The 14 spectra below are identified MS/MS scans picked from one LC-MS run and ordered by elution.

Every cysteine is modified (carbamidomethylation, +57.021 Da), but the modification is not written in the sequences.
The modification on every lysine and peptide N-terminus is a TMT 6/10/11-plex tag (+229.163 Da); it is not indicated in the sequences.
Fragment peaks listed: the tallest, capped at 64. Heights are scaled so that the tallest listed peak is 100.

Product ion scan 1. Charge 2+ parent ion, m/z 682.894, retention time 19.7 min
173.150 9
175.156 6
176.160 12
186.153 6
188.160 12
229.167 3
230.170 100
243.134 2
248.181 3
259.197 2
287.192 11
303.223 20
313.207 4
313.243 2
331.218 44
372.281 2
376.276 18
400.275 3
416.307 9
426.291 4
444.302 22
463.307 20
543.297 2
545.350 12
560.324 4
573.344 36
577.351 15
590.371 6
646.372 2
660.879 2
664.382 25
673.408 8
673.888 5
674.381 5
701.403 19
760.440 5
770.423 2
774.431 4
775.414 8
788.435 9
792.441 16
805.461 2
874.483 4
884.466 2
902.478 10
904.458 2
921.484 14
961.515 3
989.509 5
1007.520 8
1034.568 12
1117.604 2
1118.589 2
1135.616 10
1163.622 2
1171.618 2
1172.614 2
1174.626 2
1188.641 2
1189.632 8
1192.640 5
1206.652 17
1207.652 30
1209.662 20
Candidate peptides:
* TLEQSNSK (secure)
Modified residues: only the fixed ones
Intensity explained: 70%
Bond coverage: 7 of 7
Observed mass: 1363.773 Da
Marked peaks:
intact tag 230.17
int(LE) 243.13
a1+ 303.22
b1+ 331.22
y1+ 376.28
a2+ 416.31
b2-H2O+ 426.29
b2+ 444.30
y2+ 463.31
a3+ 545.35
y3-NH3+ 560.32
b3+ 573.34
y3+ 577.35
y4-H2O+ 646.37
y4+ 664.38
a4+ 673.41
prec-H2O++ 673.89
prec-NH3++ 674.38
b4+ 701.40
a5+ 760.44
b5-H2O+ 770.42
y5-H2O+ 774.43
y5-NH3+ 775.41
b5+ 788.44
y5+ 792.44
a6+ 874.48
b6-H2O+ 884.47
b6+ 902.48
y6-NH3+ 904.46
y6+ 921.48
a7+ 961.52
b7+ 989.51
y7+ 1034.57

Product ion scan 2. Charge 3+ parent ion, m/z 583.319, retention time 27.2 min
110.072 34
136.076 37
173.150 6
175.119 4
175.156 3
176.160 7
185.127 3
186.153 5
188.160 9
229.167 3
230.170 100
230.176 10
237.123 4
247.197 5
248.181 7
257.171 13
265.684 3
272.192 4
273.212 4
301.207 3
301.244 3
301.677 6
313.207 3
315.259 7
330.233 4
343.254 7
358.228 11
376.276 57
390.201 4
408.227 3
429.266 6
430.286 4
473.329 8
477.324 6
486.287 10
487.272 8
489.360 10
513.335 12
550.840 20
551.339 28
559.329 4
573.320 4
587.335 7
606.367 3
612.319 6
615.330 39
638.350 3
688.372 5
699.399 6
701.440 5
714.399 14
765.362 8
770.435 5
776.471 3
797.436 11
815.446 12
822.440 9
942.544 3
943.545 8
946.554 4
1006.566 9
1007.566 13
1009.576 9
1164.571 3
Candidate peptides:
* QAGEVTYADAHK (secure)
Modified residues: only the fixed ones
Intensity explained: 57%
Bond coverage: 11 of 11
Observed mass: 1746.935 Da
Marked peaks:
imm(H) 110.07
imm(Y) 136.08
intact tag 230.17
y2++ 257.17
a1+ 330.23
b1+ 358.23
y1+ 376.28
b2+ 429.27
b3+ 486.29
y2+ 513.34
a4+ 587.34
b4+ 615.33
y4+ 699.40
b5+ 714.40
y5+ 770.44
b6-H2O+ 797.44
b6+ 815.45
b9+ 1164.57

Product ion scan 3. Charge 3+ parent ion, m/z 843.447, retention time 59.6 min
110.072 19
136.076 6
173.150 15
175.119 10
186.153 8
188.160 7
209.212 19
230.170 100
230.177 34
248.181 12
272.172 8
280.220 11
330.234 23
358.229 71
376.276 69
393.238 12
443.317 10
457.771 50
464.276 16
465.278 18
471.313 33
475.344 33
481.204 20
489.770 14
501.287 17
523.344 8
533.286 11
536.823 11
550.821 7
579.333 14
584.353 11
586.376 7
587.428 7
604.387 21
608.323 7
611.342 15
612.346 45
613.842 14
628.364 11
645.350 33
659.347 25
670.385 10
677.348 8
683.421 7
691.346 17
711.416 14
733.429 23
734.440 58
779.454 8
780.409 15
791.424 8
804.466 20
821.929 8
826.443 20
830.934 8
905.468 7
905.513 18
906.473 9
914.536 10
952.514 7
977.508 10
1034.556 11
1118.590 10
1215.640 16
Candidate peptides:
* KM[Oxidation]EDSVGCLETAEEVK (secure)
Modified residues: oxidation on M2
Intensity explained: 30%
Bond coverage: 11 of 15
Observed mass: 2527.319 Da
Marked peaks:
intact tag 230.17
y1+ 376.28
y2+ 475.34
b4++ 489.77
b5++ 533.29
y3-H2O+ 586.38
b1+ 587.43
y3+ 604.39
b8++ 691.35
y4+ 733.43
y5+ 804.47
y6+ 905.51
b4-CH4SO+ 914.54
y7+ 1034.56

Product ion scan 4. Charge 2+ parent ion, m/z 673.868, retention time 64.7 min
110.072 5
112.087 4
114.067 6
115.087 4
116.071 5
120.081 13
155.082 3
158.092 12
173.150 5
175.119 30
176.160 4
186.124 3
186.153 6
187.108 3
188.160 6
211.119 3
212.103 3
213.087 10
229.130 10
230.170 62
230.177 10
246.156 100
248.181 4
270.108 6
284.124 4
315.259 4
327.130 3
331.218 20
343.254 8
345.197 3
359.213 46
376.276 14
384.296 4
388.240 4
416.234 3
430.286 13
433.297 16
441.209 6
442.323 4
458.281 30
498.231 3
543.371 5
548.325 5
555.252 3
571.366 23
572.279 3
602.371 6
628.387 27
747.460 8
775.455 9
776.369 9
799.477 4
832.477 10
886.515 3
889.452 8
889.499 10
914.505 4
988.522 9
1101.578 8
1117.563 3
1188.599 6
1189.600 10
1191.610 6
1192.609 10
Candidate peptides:
* EVLGFGGPDAR (secure)
Modified residues: only the fixed ones
Intensity explained: 74%
Bond coverage: 9 of 10
Observed mass: 1345.721 Da
Marked peaks:
imm(R-NH3) 112.09
imm(F) 120.08
int(GP) 155.08
y1-NH3+ 158.09
y1+ 175.12
int(GGP) 212.10
int(PD) 213.09
y2-NH3+ 229.13
intact tag 230.17
y2+ 246.16
int(GPD) 270.11
int(PDA) 284.12
int(GGPD) 327.13
a1+ 331.22
b1+ 359.21
a2+ 430.29
y4-NH3+ 441.21
b2+ 458.28
y5-NH3+ 498.23
a3+ 543.37
y6-NH3+ 555.25
b3+ 571.37
y6+ 572.28
b4+ 628.39
a5+ 747.46
b5+ 775.46
y8+ 776.37
b6+ 832.48
y9+ 889.45
b7+ 889.50
y10+ 988.52
b9+ 1101.58

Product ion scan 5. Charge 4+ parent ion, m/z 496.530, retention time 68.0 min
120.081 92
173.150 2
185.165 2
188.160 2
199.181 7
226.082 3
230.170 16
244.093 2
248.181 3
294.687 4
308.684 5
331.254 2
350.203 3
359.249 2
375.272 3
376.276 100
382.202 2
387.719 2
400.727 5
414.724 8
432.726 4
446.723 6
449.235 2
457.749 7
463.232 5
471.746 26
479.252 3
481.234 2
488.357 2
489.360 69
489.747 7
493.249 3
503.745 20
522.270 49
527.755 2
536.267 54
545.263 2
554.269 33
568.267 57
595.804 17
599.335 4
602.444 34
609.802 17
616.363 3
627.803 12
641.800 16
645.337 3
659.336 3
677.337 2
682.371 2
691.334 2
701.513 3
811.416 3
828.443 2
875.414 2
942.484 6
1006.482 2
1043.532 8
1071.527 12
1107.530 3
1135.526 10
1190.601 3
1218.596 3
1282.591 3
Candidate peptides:
* RTEM[Oxidation]ENEFVLIK (secure)
Modified residues: oxidation on M4
Intensity explained: 61%
Bond coverage: 9 of 11
Observed mass: 1982.091 Da
Marked peaks:
imm(F) 120.08
int(EN-H2O) 226.08
intact tag 230.17
int(EN) 244.09
b3++ 308.68
y1-NH3+ 359.25
y1+ 376.28
b4++ 382.20
b5++ 446.72
y2+ 489.36
b6++ 503.75
b7++ 568.27
b3-NH3+ 599.34
y3+ 602.44
b3+ 616.36
b8++ 641.80
b9++ 691.33
y4+ 701.51
b5-CH4SO+ 828.44
b5-NH3+ 875.41
b6-CH4SO+ 942.48
b6+ 1006.48
b7-CH4SO+ 1071.53
a7+ 1107.53
b7+ 1135.53
b8-CH4SO+ 1218.60
b8+ 1282.59

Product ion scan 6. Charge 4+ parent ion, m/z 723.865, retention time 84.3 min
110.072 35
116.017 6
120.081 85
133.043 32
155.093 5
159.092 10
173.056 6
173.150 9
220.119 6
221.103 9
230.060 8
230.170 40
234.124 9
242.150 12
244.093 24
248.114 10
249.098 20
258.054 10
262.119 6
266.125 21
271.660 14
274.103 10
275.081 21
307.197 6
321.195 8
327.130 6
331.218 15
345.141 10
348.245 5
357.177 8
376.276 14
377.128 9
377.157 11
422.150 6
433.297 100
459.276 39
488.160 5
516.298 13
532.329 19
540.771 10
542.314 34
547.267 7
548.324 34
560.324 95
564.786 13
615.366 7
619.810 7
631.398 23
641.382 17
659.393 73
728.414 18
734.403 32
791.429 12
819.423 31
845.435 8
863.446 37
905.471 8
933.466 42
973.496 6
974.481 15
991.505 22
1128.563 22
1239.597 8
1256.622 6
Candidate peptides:
* TQTVCNFTDGALVQHQEWDGK (secure)
Modified residues: only the fixed ones
Intensity explained: 84%
Bond coverage: 14 of 20
Observed mass: 2891.431 Da
Marked peaks:
imm(H) 110.07
imm(F) 120.08
imm(C(cam)) 133.04
imm(W) 159.09
int(DG) 173.06
intact tag 230.17
int(NF-CO) 234.12
int(GAL) 242.15
int(DGA) 244.09
int(NF) 262.12
int(QH) 266.13
int(TDG) 274.10
int(CN) 275.08
b1+ 331.22
int(TDGA) 345.14
int(DGAL) 357.18
y1+ 376.28
int(CNF) 422.15
y2+ 433.30
b2+ 459.28
a3+ 532.33
b3-H2O+ 542.31
y3+ 548.32
b3+ 560.32
y7++ 564.79
y8-H2O++ 619.81
a4+ 631.40
b4-H2O+ 641.38
b4+ 659.39
y4+ 734.40
a5+ 791.43
b5+ 819.42
y5-H2O+ 845.44
y5+ 863.45
a6+ 905.47
b6+ 933.47
y6-H2O+ 973.50
y6-NH3+ 974.48
y6+ 991.51
y7+ 1128.56
y8-NH3+ 1239.60
y8+ 1256.62

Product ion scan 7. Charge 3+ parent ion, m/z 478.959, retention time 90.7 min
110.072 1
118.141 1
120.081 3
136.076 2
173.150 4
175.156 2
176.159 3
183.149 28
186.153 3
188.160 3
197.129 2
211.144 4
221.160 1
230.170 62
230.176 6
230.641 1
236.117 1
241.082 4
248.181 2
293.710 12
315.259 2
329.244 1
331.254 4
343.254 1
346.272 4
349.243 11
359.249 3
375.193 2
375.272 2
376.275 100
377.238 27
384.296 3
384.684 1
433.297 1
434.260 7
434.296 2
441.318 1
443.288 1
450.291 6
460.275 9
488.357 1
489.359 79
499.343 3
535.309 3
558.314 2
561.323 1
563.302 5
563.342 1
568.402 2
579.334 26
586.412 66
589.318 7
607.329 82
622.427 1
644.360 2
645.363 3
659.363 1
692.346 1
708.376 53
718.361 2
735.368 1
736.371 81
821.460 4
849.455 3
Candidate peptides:
* FTEEIPLK (secure)
Modified residues: only the fixed ones
Intensity explained: 88%
Bond coverage: 6 of 7
Observed mass: 1433.855 Da
Marked peaks:
imm(F) 120.08
int(IP-CO) 183.15
int(IP) 211.14
intact tag 230.17
y3++ 293.71
a1+ 349.24
y1-NH3+ 359.25
y1+ 376.28
b1+ 377.24
a2+ 450.29
b2-H2O+ 460.28
y2+ 489.36
y3-H2O+ 568.40
a3+ 579.33
y3+ 586.41
b3-H2O+ 589.32
b3+ 607.33
a4+ 708.38
b4-H2O+ 718.36
b4+ 736.37
a5+ 821.46
b5+ 849.46

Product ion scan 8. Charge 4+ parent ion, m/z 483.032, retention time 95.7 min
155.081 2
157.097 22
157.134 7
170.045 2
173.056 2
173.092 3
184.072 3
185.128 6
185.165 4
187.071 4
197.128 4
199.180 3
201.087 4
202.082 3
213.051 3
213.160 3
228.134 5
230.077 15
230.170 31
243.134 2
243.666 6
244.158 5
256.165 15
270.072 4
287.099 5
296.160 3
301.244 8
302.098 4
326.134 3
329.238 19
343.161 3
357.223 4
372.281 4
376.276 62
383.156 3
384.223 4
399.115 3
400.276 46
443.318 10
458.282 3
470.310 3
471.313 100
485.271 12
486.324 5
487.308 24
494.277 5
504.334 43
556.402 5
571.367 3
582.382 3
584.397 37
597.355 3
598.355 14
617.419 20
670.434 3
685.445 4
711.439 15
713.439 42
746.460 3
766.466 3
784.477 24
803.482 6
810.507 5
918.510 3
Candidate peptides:
* VAAIEALNDGELQK (secure)
Modified residues: only the fixed ones
Intensity explained: 80%
Bond coverage: 12 of 13
Observed mass: 1928.099 Da
Marked peaks:
int(AI-CO) 157.13
int(DG) 173.06
int(EA-CO) 173.09
int(AI) 185.13
int(GE) 187.07
int(EA) 201.09
int(ND-CO) 202.08
int(LN) 228.13
int(ND) 230.08
intact tag 230.17
int(IE) 243.13
y2-NH3++ 244.16
int(AAI) 256.17
int(NDG) 287.10
a1+ 301.24
int(DGE) 302.10
b1+ 329.24
int(LND) 343.16
a2+ 372.28
y1+ 376.28
b2+ 400.28
a3+ 443.32
b3+ 471.31
y2-H2O+ 486.32
y2-NH3+ 487.31
y2+ 504.33
a4+ 556.40
b4+ 584.40
y3+ 617.42
a5+ 685.45
b5+ 713.44
y4+ 746.46
b6-H2O+ 766.47
b6+ 784.48
y5+ 803.48
y6+ 918.51

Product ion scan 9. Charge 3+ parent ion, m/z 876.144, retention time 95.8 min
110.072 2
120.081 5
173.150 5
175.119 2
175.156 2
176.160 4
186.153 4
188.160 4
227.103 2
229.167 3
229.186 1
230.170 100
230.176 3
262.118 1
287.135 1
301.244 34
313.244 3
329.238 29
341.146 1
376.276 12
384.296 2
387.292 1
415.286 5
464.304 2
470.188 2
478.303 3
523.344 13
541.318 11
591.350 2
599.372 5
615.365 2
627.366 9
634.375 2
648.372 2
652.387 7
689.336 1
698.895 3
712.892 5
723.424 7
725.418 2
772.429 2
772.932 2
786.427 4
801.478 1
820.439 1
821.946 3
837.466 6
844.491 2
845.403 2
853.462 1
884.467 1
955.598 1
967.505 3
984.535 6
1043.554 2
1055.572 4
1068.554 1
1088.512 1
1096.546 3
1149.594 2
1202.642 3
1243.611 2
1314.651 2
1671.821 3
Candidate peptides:
* VPDGKPENEFAFNAEFK (secure)
Modified residues: only the fixed ones
Intensity explained: 81%
Bond coverage: 13 of 16
Observed mass: 2625.410 Da
Marked peaks:
imm(F) 120.08
int(PE) 227.10
intact tag 230.17
int(FN) 262.12
a1+ 301.24
b1+ 329.24
int(PEN) 341.15
y1+ 376.28
int(GK-CO) 387.29
int(GK) 415.29
int(PENE) 470.19
b5++ 478.30
y2+ 523.34
b3+ 541.32
b7++ 591.35
int(PDGK) 627.37
y3-H2O+ 634.38
b8++ 648.37
y3+ 652.39
b9++ 712.89
y4+ 723.42
b10++ 786.43
y5-NH3+ 820.44
b11++ 821.95
y5+ 837.47
int(PDGKPE) 853.46
b5+ 955.60
y6-NH3+ 967.51
y6+ 984.54
y14++ 1043.55
y7+ 1055.57
y16++ 1149.59
y8+ 1202.64
y9-NH3+ 1314.65
y12+ 1671.82

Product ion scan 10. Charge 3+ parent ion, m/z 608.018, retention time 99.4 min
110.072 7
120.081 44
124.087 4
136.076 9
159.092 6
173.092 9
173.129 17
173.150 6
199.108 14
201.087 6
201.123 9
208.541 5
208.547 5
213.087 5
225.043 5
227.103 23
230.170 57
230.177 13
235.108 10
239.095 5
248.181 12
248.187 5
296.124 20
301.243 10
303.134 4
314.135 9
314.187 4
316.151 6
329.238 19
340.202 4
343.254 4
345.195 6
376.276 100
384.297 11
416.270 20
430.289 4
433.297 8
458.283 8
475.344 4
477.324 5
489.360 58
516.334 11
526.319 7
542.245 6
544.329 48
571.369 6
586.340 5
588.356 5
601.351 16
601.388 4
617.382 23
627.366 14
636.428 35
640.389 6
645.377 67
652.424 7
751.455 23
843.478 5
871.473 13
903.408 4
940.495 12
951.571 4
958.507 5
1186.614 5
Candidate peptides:
* VSQTPESLDFLK (secure)
Modified residues: only the fixed ones
Intensity explained: 75%
Bond coverage: 10 of 11
Observed mass: 1821.032 Da
Marked peaks:
imm(F) 120.08
int(SL-CO) 173.13
int(TP) 199.11
int(SL) 201.12
int(PE) 227.10
intact tag 230.17
int(PES-H2O) 296.12
a1+ 301.24
int(PES) 314.14
int(SLD) 316.15
b1+ 329.24
y1+ 376.28
b2+ 416.27
y2+ 489.36
a3+ 516.33
b3-H2O+ 526.32
int(PESLD) 542.25
b3+ 544.33
a4+ 617.38
b4-H2O+ 627.37
y3+ 636.43
b4+ 645.38
y4+ 751.46
a6+ 843.48
b6+ 871.47
b7-H2O+ 940.50
y6+ 951.57
b7+ 958.51
b9+ 1186.61

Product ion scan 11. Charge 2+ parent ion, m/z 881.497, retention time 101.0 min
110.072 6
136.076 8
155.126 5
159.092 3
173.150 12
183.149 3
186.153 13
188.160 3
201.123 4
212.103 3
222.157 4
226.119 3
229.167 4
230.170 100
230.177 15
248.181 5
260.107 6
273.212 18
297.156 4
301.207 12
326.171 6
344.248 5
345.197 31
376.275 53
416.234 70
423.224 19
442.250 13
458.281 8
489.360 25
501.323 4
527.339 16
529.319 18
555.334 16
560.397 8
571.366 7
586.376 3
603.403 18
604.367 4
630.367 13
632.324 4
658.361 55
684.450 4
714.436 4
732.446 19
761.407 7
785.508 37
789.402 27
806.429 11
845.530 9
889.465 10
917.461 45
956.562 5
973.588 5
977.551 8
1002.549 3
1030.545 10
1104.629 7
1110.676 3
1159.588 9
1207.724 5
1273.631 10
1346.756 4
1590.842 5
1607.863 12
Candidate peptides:
* ADLEMQIENLK (secure)
Modified residues: only the fixed ones
Intensity explained: 64%
Bond coverage: 10 of 10
Observed mass: 1760.979 Da
Marked peaks:
intact tag 230.17
int(MQ) 260.11
a1+ 273.21
b1+ 301.21
y1+ 376.28
b2+ 416.23
y2+ 489.36
a3+ 501.32
b3+ 529.32
y3-NH3+ 586.38
y3+ 603.40
a4+ 630.37
b4+ 658.36
y4-H2O+ 714.44
y4+ 732.45
a5+ 761.41
b5+ 789.40
y5+ 845.53
a6+ 889.47
b6+ 917.46
y6-NH3+ 956.56
y6+ 973.59
a7+ 1002.55
b7+ 1030.55
y7+ 1104.63
b8+ 1159.59
b9+ 1273.63
y9+ 1346.76

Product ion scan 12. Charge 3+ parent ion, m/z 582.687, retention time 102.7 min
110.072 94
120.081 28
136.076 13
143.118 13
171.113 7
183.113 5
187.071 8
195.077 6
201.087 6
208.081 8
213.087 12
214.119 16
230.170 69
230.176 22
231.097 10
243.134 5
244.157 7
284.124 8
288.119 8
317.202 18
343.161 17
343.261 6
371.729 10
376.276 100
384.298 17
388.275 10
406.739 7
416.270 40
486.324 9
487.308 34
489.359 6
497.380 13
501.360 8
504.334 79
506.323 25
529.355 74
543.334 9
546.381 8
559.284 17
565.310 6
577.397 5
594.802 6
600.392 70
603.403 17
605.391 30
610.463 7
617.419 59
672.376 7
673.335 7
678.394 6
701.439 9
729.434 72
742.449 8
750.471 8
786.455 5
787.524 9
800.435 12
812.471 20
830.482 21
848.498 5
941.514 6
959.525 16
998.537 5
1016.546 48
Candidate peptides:
* SVLAETEGILQK (secure)
Modified residues: only the fixed ones
Intensity explained: 64%
Bond coverage: 11 of 11
Observed mass: 1745.039 Da
Marked peaks:
int(GI-CO) 143.12
int(GI) 171.11
int(EG) 187.07
int(AE) 201.09
int(ET-H2O) 213.09
intact tag 230.17
int(ET) 231.10
y2-NH3++ 244.16
int(TEG) 288.12
b1+ 317.20
y1+ 376.28
a2+ 388.28
b2+ 416.27
y2-H2O+ 486.32
y2-NH3+ 487.31
a3+ 501.36
y2+ 504.33
b3+ 529.36
b4+ 600.39
y3+ 617.42
a5+ 701.44
b5+ 729.43
y5+ 787.52
b6-H2O+ 812.47
b6+ 830.48
b7-H2O+ 941.51
b7+ 959.53
b8-H2O+ 998.54
b8+ 1016.55

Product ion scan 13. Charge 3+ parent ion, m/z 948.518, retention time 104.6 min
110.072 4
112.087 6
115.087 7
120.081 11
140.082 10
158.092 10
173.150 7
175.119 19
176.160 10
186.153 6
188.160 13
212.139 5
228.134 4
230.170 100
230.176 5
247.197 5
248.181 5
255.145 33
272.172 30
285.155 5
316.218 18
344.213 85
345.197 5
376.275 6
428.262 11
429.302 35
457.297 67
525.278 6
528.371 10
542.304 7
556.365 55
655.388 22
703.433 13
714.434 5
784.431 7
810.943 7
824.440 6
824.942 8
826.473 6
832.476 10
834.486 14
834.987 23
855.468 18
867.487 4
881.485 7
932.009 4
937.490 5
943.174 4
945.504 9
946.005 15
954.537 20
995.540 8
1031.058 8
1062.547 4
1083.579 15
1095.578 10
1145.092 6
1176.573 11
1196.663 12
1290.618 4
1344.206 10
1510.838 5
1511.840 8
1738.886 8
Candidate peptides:
* NLVFEDNDNKLEVAELNGVPR (secure)
Modified residues: only the fixed ones
Intensity explained: 79%
Bond coverage: 17 of 20
Observed mass: 2842.532 Da
Marked peaks:
imm(R-NH3) 112.09
imm(F) 120.08
y1-NH3+ 158.09
y1+ 175.12
int(LN) 228.13
intact tag 230.17
y2-NH3+ 255.15
y2+ 272.17
int(LNG) 285.16
a1+ 316.22
b1+ 344.21
y4+ 428.26
a2+ 429.30
b2+ 457.30
y5-NH3+ 525.28
a3+ 528.37
y5+ 542.30
b3+ 556.37
y6+ 655.39
b4+ 703.43
int(NKLE) 714.43
y7+ 784.43
b10++ 824.44
b10++ isotope 824.94
b5+ 832.48
y13++ 834.49
y13++ isotope 834.99
y8+ 855.47
b12++ 945.50
b12++ isotope 946.01
y9+ 954.54
y17-NH3++ 1062.55
y10+ 1083.58
b8+ 1176.57
y11+ 1196.66
b9+ 1290.62

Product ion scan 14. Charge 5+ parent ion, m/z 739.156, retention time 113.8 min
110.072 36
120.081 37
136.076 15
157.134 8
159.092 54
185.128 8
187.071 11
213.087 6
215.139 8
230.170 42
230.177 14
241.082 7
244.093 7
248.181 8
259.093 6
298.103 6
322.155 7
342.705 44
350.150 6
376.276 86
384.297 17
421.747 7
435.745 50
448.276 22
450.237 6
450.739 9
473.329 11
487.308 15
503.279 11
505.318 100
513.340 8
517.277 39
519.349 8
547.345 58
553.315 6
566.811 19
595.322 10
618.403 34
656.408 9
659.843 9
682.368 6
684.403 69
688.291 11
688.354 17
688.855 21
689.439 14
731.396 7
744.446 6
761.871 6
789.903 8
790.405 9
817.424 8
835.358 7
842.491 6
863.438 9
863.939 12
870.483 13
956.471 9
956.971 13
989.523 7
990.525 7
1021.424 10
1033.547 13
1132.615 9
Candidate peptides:
* AFVHWYVGEGM[Oxidation]EEGEFSEAREDMAALEK (secure)
Modified residues: oxidation on M11
Intensity explained: 85%
Bond coverage: 17 of 27
Observed mass: 3690.744 Da
Marked peaks:
imm(H) 110.07
imm(F) 120.08
imm(Y) 136.08
int(AL-CO) 157.13
imm(W) 159.09
int(AL) 185.13
int(GE) 187.07
intact tag 230.17
int(EE-H2O) 241.08
int(GEG) 244.09
int(EE) 259.09
int(WY-CO) 322.16
b4++ 342.71
int(WY) 350.15
y1+ 376.28
b5++ 435.75
b2+ 448.28
y2-H2O+ 487.31
y2+ 505.32
b6++ 517.28
a3+ 519.35
b3+ 547.35
b7++ 566.81
b8++ 595.32
y3+ 618.40
a4+ 656.41
b9++ 659.84
b4+ 684.40
b10++ 688.35
b10++ isotope 688.86
y4+ 689.44
b11++ 761.87
y12++ 789.90
y12++ isotope 790.41
a5+ 842.49
y13++ 863.44
y13++ isotope 863.94
b5+ 870.48
y15++ 956.47
y15++ isotope 956.97
y7-NH3+ 989.52
y7-NH3+ isotope 990.53
b6+ 1033.55
b7+ 1132.62

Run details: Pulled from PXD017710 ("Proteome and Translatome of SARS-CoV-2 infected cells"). Sample: Homo sapiens. Sample conditions: run type: fraction series; material: cells; fraction: 4. Proteins were proteolysed with trypsin. Acquired on Q Exactive HF with HCD.